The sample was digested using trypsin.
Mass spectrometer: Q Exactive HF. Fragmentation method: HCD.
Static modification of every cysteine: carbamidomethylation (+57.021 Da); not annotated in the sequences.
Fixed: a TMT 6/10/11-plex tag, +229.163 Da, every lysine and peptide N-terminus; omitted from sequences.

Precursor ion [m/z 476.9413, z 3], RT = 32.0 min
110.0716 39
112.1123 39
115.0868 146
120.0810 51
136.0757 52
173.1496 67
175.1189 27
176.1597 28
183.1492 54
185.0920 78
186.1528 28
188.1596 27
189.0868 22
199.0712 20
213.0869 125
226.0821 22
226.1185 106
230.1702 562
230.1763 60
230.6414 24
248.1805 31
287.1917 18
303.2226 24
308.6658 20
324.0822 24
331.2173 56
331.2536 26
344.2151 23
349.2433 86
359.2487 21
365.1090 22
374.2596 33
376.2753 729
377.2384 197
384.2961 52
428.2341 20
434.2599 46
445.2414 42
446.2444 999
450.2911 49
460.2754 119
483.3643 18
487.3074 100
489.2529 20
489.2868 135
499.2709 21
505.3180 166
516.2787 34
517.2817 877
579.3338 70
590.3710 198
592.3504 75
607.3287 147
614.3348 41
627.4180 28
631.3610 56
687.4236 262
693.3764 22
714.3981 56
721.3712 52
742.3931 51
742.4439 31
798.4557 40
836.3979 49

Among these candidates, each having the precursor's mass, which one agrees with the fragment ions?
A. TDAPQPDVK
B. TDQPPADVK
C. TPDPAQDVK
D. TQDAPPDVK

A, which is TDAPQPDVK.

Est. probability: 0.99
Peak labels:
ion	m/z
PD-CO internal	185.0920
PD internal	213.0869
PQ internal	226.1185
intact tag	230.1702
a1	303.2226
b1	331.2173
y4^2	344.2151
y1-NH3	359.2487
y1	376.2753
b2-H2O	428.2341
b2	446.2444
a3	489.2868
b3-H2O	499.2709
b3	517.2817
y3	590.3710
b4	614.3348
y4	687.4236
a5	714.3981
b5	742.3931
y5-NH3	798.4557